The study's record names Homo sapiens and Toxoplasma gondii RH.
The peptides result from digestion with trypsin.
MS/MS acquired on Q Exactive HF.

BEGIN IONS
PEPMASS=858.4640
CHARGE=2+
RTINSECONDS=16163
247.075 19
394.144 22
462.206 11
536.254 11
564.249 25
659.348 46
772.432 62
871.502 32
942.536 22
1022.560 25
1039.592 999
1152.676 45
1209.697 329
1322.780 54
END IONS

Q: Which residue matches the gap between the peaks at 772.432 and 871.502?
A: Difference 99.070, in line with valine (V) (residue mass 99.068).

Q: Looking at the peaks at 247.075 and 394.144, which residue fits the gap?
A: Difference 147.069, in line with phenylalanine (F) (residue mass 147.068).

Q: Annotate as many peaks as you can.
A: [(659.348, "y7"), (772.432, "y8"), (871.502, "y9"), (942.536, "y10"), (1039.592, "y11"), (1152.676, "y12"), (1209.697, "y13"), (1322.780, "y14"), (247.075, "b2"), (394.144, "b3"), (564.249, "b5"), (1022.560, "y11-17"), (536.254, "a5")]

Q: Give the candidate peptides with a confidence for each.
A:
  DMFIGLPAVIGGAGIER | 0.99

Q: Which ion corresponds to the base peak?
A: Identity of m/z 1039.592: y11 - the last 11 residues (PAVIGGAGIER), charge 1+.